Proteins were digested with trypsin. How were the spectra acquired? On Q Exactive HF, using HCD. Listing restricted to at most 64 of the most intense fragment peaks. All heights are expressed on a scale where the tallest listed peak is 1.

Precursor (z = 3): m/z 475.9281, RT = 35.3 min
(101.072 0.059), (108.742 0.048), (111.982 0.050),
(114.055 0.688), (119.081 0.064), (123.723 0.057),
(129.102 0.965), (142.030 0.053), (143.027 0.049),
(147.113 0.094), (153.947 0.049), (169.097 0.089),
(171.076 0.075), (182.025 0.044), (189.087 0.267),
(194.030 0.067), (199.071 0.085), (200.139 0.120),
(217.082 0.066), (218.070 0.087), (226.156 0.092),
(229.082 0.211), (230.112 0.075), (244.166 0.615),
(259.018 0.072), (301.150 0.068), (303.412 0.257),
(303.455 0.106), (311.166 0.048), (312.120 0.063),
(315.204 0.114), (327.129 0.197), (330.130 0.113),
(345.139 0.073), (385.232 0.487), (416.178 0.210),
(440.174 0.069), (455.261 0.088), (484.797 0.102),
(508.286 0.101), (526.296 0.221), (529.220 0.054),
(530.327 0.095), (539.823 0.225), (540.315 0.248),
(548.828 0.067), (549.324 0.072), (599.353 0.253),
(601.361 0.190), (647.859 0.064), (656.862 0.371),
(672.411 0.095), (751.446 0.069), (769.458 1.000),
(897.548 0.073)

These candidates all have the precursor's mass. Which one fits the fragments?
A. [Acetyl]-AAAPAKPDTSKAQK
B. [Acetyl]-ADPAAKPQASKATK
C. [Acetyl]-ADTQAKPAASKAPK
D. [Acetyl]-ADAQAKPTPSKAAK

C ([Acetyl]-ADTQAKPAASKAPK).

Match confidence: 0.99
Labelled peaks:
y1: 147.113
y2: 244.166
y3: 315.204
y5: 530.327
y6: 601.361
y7: 672.411
y8: 769.458
y8 2+: 385.232
y9: 897.548
y10 2+: 484.797
y11 2+: 548.828
y12 2+: 599.353
y13 2+: 656.862
b1: 114.055
b2: 229.082
b3: 330.130
b5: 529.220
y1-H2O: 129.102
y2-H2O: 226.156
y8-H2O: 751.446
y11-H2O 2+: 539.823
y11-NH3 2+: 540.315
y13-H2O 2+: 647.859
b3-H2O: 312.120
b4-H2O: 440.174
internal PA: 169.097
internal DT-CO: 189.087
internal DT-H2O: 199.071
internal AK: 200.139
internal DT: 217.082
internal TQ: 230.112
internal TQA: 301.150
internal DTQ-H2O: 327.129
internal DTQ: 345.139
internal DTQA: 416.178
internal PAASK: 455.261
internal PAASKA: 526.296
immonium Q: 101.072